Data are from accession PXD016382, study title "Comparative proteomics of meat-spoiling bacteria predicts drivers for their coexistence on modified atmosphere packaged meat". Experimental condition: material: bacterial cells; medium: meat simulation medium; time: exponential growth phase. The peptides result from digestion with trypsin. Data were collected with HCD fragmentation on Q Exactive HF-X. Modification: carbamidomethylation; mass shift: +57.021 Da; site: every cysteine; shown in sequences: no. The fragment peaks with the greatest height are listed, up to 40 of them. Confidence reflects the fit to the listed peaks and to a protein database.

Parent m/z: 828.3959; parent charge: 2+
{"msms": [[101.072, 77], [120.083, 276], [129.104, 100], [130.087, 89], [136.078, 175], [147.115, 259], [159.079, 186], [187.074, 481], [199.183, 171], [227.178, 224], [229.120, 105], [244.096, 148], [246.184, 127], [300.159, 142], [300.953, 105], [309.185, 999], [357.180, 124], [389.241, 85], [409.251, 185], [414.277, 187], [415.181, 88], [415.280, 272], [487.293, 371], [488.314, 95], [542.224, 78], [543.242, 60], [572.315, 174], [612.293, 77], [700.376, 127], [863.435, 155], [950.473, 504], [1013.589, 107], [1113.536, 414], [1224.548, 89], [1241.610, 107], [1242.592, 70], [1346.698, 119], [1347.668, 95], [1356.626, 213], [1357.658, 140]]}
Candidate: GELDQYSYQYYVK, confident
Formula: C77H106N16O25
Theoretical neutral mass: 1654.7515 Da
Precursor mass error: +15.5 ppm
Bond coverage: 11 of 12
Source protein: DNA ligase (ligA, A0AAW9K8S4)
Protein positions: 19-31
Stretches of unproven order: G1-E2
Interpreted peaks: y1 at 147.115, y2 at 246.184, y3 at 409.251, y4 at 572.315, y5 at 700.376, y6 at 863.435, y7 at 950.473, y8 at 1113.536, y9 at 1241.610, y10 at 1356.626, b2 at 187.074, b3 at 300.159, y1-H2O at 129.104, y1-NH3 at 130.087, y9-H2O++ at 612.293, a2 at 159.079, int LD at 229.120, int DQ at 244.096, int LDQ at 357.180, imm. Q at 101.072, imm. Y at 136.078